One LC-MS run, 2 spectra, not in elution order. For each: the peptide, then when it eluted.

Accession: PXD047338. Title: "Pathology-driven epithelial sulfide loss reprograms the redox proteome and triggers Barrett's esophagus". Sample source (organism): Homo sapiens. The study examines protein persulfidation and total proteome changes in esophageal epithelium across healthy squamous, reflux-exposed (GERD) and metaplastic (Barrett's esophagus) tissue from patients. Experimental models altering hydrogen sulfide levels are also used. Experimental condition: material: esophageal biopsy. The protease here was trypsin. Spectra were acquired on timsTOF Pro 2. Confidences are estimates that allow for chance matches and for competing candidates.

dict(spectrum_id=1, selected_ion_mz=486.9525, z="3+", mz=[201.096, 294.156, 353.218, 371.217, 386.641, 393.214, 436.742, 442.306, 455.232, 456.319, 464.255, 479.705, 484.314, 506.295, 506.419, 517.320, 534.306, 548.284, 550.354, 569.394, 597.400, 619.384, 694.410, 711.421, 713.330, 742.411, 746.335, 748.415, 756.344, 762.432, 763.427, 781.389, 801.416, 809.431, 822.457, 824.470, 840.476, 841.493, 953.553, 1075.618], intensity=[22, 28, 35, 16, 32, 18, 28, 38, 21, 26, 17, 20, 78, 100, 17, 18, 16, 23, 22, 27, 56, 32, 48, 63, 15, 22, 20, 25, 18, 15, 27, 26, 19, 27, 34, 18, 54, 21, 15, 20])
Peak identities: 393.21 -> y3+, 506.30 -> y4+, 619.38 -> y5+, 748.42 -> y6+, 484.31 -> b4+, 597.40 -> b5+, 711.42 -> b6+, 840.48 -> b7+, 953.55 -> b8+, 353.22 -> b3-H2O+, 694.41 -> b6-NH3+, 822.46 -> b7-H2O+, 569.39 -> a5+
Plausible peptides: {"KELIINEILVM(ox)K": "secure, 99%"}
Retention time: 83.2 min

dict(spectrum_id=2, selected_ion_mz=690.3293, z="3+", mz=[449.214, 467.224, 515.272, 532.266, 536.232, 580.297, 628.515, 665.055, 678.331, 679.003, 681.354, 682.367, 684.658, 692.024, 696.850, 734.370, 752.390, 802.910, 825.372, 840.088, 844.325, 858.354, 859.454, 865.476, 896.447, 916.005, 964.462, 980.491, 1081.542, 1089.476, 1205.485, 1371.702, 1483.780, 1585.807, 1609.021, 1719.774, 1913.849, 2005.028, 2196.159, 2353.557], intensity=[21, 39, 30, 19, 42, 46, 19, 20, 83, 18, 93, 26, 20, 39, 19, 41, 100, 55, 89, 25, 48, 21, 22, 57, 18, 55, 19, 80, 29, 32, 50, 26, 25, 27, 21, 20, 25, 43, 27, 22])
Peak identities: 467.22 -> y3+, 681.35 -> y5+, 752.39 -> y6+, 865.48 -> y7+, 980.49 -> y8+, 1081.54 -> y9+, 515.27 -> b5+, 678.33 -> b6+, 825.37 -> b7+, 1089.48 -> b9+, 449.21 -> y3-H2O+, 734.37 -> y6-H2O+, 532.27 -> y9-H2O++, 536.23 -> b9-H2O++, 684.66 -> parent-NH3+++
Plausible peptides: {"RGFPGYM(ox)YTDLATIYER": "secure, 99%"}
Retention time: 89.5 min